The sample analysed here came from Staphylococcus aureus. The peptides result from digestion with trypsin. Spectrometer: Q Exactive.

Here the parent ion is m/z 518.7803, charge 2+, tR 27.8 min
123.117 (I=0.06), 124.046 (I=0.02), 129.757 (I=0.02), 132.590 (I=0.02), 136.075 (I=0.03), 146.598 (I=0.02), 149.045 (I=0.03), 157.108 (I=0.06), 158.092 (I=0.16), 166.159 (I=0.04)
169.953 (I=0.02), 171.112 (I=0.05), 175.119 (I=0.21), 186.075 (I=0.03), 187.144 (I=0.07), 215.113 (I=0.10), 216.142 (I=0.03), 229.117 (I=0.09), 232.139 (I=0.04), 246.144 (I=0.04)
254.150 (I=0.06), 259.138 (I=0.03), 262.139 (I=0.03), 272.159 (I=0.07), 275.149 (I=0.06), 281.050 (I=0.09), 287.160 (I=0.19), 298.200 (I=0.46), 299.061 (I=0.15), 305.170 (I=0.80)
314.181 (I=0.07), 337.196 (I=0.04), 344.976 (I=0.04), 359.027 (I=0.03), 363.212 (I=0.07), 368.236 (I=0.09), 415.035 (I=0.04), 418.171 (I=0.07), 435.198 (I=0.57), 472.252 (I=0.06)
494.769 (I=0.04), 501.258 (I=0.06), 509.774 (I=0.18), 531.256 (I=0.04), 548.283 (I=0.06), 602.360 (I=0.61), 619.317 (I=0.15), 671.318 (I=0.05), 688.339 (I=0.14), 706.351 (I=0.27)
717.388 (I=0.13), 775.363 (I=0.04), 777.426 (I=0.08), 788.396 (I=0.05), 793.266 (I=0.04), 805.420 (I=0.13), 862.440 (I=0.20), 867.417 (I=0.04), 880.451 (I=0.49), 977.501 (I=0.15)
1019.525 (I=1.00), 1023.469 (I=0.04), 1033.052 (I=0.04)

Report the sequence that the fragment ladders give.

Taking the precursor at m/z 518.7803 with its charge of 2+, we get a neutral mass of 1035.546 Da.

y ions in order from the C-terminus, measured from water plus a proton (19.018):
y1 175.119: +156.101 = R
y2 232.139: +57.020 = G
y? 602.360: +370.221 = a stretch of undetermined residues
y? 717.388: +115.028 = D
y? 880.451: +163.063 = Y
MH+ - last y ion: 156.10 = R

b ladder, starting at 1.007 for a proton, read from the N-terminus:
b? 435.198: +434.191 = a stretch of undetermined residues
b? 548.283: +113.085 = L/I
b? 619.317: +71.034 = A
b? 706.351: +87.034 = S
b? 805.420: +99.069 = V
b? 862.440: +57.020 = G
From: last b ion; to: whole peptide (MH+ - H2O); difference: 156.10 = R

RYDLASVGR, calculated mass 1035.546 Da, is the peptide that was matched. The steps do not tell L from I, so the letters chosen there are not shown by the ladders.

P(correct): 99%
Labelled peaks: 175.12 y1+ +R, 232.14 y2+ +G, 602.36 y6+, 717.39 y7+ +D, 880.45 y8+ +Y, 435.20 b3+ +RYD, 548.28 b4+ +L, 619.32 b5+ +A, 706.35 b6+ +S, 805.42 b7+ +V, 862.44 b8+ +G, 157.11 y1-H2O+, 158.09 y1-NH3+, 215.11 y2-NH3+, 314.18 y3-NH3+, 472.25 y5-NH3+, 418.17 b3-NH3+, 531.26 b4-NH3+, 688.34 b6-H2O+, 788.40 b7-NH3+, 777.43 a7+, 509.77 parent-H2O++, 229.12 internal-DL, 254.15 internal-LAS-H2O, 272.16 internal-LAS, 136.08 immonium Y